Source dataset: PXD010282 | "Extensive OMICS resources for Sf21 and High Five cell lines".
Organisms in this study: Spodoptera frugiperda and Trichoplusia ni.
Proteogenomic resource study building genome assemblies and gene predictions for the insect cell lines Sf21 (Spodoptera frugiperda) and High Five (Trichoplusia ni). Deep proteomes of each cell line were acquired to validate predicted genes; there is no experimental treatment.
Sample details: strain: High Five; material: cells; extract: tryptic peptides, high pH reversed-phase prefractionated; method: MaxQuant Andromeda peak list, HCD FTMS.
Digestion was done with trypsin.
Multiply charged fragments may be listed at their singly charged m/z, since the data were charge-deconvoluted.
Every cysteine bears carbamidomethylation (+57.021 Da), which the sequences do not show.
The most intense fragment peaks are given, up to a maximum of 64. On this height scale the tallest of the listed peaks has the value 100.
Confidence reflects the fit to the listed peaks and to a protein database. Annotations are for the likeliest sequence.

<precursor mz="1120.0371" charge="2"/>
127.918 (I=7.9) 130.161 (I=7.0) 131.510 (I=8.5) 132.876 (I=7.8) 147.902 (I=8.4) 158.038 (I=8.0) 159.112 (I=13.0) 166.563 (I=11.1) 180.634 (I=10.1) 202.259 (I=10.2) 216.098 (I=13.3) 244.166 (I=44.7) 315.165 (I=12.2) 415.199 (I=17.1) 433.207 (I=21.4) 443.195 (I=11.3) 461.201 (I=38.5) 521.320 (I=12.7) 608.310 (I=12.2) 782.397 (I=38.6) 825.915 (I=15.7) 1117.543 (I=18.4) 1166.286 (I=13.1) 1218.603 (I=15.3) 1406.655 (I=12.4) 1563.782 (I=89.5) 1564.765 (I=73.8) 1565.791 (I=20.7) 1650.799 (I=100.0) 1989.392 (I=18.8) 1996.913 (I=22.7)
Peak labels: {"244.17": "y2", "1117.54": "y9", "1218.60": "y10", "1563.78": "y13", "782.40": "y13^2", "1650.80": "y14", "825.92": "y14^2", "461.20": "b4", "443.20": "b4-H2O", "433.21": "a4", "216.10": "int(QS)", "315.17": "int(SVQ)"}
Proposed sequence: (pyro)-QYSVQSPTFTSFRPQEEPK (90%)
Modifications: cyclisation to pyroglutamate on the N-terminus
Formula: C101H147N25O33
Calculated monoisotopic mass: 2238.0593 Da
Precursor error: +0.1 ppm
Bond coverage: 6 of 18
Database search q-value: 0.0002
Neutral mass: 2238.060 Da
Stretches of unproven order: Q1-V4, P7-F9, S11-E17, P18-K19